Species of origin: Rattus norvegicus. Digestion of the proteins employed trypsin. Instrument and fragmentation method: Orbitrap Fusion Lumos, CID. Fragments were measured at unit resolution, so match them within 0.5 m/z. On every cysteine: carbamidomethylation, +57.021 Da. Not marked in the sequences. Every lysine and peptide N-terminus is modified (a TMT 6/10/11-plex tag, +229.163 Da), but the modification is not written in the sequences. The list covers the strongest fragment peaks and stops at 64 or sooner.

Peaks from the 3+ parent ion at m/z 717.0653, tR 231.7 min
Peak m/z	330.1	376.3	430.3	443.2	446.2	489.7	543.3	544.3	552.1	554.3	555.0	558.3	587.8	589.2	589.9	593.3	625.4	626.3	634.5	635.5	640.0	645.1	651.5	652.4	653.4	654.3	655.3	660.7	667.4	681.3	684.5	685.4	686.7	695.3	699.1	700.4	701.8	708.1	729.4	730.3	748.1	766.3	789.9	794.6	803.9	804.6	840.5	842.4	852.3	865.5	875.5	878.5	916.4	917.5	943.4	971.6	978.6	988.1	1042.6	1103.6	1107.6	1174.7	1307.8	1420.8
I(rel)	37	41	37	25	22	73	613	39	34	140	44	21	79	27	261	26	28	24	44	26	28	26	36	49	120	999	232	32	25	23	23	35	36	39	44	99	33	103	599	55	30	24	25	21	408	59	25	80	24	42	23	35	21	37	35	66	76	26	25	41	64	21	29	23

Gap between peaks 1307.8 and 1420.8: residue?
Difference 113.0, in line with leucine or isoleucine (L/I) (residue mass 113.1).

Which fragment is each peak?
446.2 = y4; 543.3 = y5; 729.4 = y6; 842.4 = y7; 971.6 = y8; 1042.6 = y9; 748.1 = y13^2; 430.3 = b2; 865.5 = b7; 978.6 = b8; 1107.6 = b9; 554.3 = b9^2; 589.9 = b10^2; 1307.8 = b11; 654.3 = b11^2; 1420.8 = b12; 803.9 = b13^2; 988.1 = b17^2; 544.3 = y5 13C; 730.3 = y6 13C

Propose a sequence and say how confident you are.
- AEPGAPLLEAELWPSLAR | firm, 99%

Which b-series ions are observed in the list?
b2, b7, b8, b9, b10, b11, b12, b13 and b17.

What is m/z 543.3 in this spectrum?
The peak at m/z 543.3 is assigned to y5, which represents the last 5 residues (PSLAR), charge 1+.

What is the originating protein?
Protein-glucosylgalactosylhydroxylysine glucosidase (Pgghg, A6HXL9), residues 650 to 667.

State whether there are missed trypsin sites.
Zero missed sites.